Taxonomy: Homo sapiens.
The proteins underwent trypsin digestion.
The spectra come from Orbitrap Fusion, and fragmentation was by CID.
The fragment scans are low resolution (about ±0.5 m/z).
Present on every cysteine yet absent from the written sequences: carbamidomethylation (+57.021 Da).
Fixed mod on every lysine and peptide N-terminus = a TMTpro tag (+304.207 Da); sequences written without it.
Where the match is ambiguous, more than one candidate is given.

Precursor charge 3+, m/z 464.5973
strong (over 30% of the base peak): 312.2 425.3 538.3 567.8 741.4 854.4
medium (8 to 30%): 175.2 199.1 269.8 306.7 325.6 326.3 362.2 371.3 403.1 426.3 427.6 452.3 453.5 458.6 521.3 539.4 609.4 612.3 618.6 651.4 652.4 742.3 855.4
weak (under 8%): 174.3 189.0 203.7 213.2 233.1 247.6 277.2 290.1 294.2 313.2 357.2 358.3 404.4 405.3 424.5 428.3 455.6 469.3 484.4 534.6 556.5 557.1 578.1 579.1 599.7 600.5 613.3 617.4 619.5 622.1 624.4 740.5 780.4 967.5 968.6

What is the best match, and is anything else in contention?
FCELLIHR
Certainty: 99%

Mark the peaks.
175.2 = y1, 312.2 = y2, 425.3 = y3, 213.2 = y3++, 538.3 = y4, 269.8 = y4++, 651.4 = y5, 326.3 = y5++, 780.4 = y6, 452.3 = b1, 612.3 = b2, 306.7 = b2++, 741.4 = b3, 371.3 = b3++, 854.4 = b4, 427.6 = b4++, 967.5 = b5, 484.4 = b5++, 609.4 = b7++, 294.2 = y2-H2O, 521.3 = y4-NH3, 458.6 = p-H2O+++, 426.3 = y3 M+1, 539.4 = y4 M+1, 613.3 = b2 M+1, 652.4 = y5 M+1, 742.3 = b3 M+1, 855.4 = b4 M+1, 968.6 = b5 M+1